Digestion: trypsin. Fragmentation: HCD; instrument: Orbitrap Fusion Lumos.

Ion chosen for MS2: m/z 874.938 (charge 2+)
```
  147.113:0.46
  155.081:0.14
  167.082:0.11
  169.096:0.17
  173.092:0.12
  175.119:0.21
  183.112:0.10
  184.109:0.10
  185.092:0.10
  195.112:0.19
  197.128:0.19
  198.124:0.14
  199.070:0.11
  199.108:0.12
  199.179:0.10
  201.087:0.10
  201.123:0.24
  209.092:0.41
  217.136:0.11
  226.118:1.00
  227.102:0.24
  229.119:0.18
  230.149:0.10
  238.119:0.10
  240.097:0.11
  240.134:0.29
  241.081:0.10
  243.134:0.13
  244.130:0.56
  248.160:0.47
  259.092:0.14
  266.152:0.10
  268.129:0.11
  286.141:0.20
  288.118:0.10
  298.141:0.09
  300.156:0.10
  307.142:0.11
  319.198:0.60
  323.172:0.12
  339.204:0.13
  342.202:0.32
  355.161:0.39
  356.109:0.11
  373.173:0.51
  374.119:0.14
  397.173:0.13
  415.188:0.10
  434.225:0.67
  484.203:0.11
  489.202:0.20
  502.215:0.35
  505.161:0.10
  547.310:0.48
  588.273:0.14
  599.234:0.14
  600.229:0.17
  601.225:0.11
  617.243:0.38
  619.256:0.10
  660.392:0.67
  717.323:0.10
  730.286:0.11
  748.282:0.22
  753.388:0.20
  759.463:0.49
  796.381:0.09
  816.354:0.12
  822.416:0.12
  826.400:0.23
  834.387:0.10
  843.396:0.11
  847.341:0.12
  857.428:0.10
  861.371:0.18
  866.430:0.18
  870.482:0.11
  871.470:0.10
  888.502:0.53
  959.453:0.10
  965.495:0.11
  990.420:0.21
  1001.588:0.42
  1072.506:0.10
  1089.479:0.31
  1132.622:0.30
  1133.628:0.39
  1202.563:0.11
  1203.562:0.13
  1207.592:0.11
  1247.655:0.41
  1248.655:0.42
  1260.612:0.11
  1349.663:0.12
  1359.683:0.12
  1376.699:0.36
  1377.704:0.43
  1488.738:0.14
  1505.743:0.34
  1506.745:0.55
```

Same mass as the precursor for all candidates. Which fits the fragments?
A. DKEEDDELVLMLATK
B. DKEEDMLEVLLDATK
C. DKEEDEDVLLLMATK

DKEEDMLEVLLDATK (B). Count of matched b and y ions: 12 for A, 22 for B and 12 for C.

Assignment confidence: 99%
Annotated peaks:
m/z 226.118: b2-H2O
m/z 660.392: y6
m/z 434.225: y4
m/z 319.198: y3
m/z 244.130: b2
m/z 1506.745: y13 iso1
m/z 888.502: y8
m/z 373.173: b3
m/z 759.463: y7
m/z 547.310: y5
m/z 248.160: y2
m/z 147.113: y1
m/z 1377.704: y12 iso1
m/z 1001.588: y9
m/z 1248.655: y11 iso1
m/z 1247.655: y11
m/z 1133.628: y10 iso1
m/z 355.161: b3-H2O
m/z 617.243: b5
m/z 1376.699: y12
m/z 502.215: b4
m/z 1505.743: y13
m/z 342.202: internal LEV
m/z 1089.479: b9
m/z 1132.622: y10
m/z 201.123: internal EV-CO
m/z 227.102: b2-NH3
m/z 748.282: b6
m/z 990.420: b8
m/z 489.202: internal EDML
m/z 861.371: b7
m/z 866.430: parent-NH3++
m/z 229.119: internal EV
m/z 155.081: internal AT-H2O
m/z 259.092: internal EE
m/z 374.119: internal EED
m/z 599.234: b5-H2O
m/z 1203.562: b10 iso1
m/z 243.134: internal LE
m/z 1359.683: y12-NH3
m/z 173.092: internal AT
m/z 356.109: internal EED-H2O
m/z 1202.563: b10
m/z 484.203: b4-H2O
m/z 300.156: internal LDA
m/z 241.081: internal EE-H2O
m/z 505.161: internal EEDM
m/z 871.470: y8-NH3
m/z 230.149: y2-H2O
m/z 288.118: internal DAT